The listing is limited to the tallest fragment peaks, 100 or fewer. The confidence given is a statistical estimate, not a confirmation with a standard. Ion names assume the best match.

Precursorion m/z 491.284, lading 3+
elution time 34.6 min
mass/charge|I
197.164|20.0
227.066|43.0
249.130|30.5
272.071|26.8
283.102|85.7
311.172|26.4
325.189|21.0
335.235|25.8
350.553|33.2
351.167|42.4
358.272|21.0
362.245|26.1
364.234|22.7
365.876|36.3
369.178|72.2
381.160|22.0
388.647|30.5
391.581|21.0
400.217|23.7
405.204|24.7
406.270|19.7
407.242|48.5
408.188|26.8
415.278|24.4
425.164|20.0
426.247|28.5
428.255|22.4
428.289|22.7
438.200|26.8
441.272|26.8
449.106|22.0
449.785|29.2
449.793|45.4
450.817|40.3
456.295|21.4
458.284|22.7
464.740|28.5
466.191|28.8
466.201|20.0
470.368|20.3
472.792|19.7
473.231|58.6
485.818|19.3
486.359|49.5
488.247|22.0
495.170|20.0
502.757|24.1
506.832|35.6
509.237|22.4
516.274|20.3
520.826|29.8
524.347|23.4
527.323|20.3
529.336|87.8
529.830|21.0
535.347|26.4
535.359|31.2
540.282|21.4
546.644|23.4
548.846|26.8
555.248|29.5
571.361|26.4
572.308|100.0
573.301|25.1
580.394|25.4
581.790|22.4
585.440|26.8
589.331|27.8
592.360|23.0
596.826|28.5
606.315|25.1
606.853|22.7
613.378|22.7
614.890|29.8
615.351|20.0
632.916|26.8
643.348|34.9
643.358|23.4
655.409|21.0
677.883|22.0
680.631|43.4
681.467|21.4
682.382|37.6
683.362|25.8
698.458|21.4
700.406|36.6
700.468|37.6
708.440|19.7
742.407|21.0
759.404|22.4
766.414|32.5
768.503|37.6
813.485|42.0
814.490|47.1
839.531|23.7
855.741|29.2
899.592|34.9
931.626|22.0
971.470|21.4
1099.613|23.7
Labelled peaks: 358.27 y3 +LLL; 486.36 y4 +K; 585.44 y5 +V; 700.47 y6 +D; 899.59 y8 +AK; 485.82 y9++ +A; 529.34 y10++ +S; 406.27 y7-NH3++; 520.83 y10-NH3++; 227.07 b2-H2O; 555.25 b6-H2O
Best hit: EDGISAAKDVKLLL (0.90)
PTMs: none
Elemental formula: C65H114N16O22
Share of listed intensity explained: 13%
Bonds covered: 7 of 13
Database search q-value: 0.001
From protein: Guanine nucleotide-binding protein G(o) subunit alpha (Gnao1, P18872)
Observed mass: 1470.830 Da

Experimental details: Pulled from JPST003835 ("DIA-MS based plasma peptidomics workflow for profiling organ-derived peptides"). The sample was sourced from Mus musculus. Conditions of this sample: material: cerebellum; extract: endogenous peptide extract. The spectra come from peptides that were not subjected to protease digestion. MS instrument: timsTOF HT.